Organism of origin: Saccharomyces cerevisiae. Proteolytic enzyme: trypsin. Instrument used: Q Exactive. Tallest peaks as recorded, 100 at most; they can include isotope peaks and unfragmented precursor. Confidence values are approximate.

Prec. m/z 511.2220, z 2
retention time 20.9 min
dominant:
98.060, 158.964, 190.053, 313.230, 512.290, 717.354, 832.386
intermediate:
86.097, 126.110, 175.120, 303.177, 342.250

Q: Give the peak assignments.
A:
  175.120 y1
  190.053 b1
  303.177 y2
  717.354 y6
  832.386 y7

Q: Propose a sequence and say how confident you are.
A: (ac)-M(ox)DNQATQR (high, 99%)

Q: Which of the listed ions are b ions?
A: b1.

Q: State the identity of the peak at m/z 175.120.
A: Identity of m/z 175.120: y1 - the last residue (R), charge 1+.

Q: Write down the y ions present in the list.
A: y1, y2, y6 and y7.

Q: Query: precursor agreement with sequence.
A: Theory gives m/z 511.2220; the error is then 0.0 ppm.